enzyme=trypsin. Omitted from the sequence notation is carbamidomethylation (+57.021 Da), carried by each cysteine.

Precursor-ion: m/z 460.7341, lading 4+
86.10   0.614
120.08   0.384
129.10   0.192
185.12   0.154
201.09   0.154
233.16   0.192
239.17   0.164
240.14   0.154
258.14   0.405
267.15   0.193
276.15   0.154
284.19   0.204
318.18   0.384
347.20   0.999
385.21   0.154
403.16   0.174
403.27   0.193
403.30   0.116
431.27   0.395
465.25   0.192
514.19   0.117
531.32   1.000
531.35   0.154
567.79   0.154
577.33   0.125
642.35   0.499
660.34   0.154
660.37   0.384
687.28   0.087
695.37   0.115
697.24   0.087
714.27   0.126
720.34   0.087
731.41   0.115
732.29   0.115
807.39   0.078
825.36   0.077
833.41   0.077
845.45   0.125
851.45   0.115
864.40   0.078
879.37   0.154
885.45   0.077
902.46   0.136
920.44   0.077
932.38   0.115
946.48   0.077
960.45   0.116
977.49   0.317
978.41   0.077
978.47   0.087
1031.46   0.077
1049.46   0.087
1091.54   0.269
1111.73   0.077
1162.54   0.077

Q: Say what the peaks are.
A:
| m/z | ion |
|---|---|
| 276.15 | y(2) +EK |
| 347.20 | y(3) +A |
| 531.32 | y(5) +AI |
| 660.34 | y(6) +E |
| 731.41 | y(7) +A |
| 845.45 | y(8) +N |
| 902.46 | y(9) +G |
| 284.19 | b(3) +IGI |
| 431.27 | b(4) +F |
| 851.45 | b(8) |
| 258.14 | y(2)-H2O |
| 642.35 | y(6)-H2O |
| 885.45 | y(9)-NH3 |
| 833.41 | b(8)-H2O |
| 920.44 | b(9)-H2O |
| 977.49 | b(10)-H2O |
| 1091.54 | b(11)-H2O |
| 1162.54 | b(12)-H2O |
| 403.27 | a(4) |
| 201.09 | internal-AE |
| 385.21 | internal-AEAI |
| 465.25 | internal-GIFF |
| 86.10 | imm L/I |
| 120.08 | imm F |

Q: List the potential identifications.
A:
- IGIFFGTDSGNAEAIAEK	0.99

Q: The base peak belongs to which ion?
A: The annotation at m/z 531.32 is y(5), which stands for the last 5 residues (AIAEK), charge 1+.

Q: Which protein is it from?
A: Flavodoxin (fldA, O25776, Helicobacter pylori), residues 4 to 21.

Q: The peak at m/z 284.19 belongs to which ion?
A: The signal at m/z 284.19 corresponds to b(3), namely the first 3 residues (IGI), charge 1+.

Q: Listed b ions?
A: b3, b4 and b8.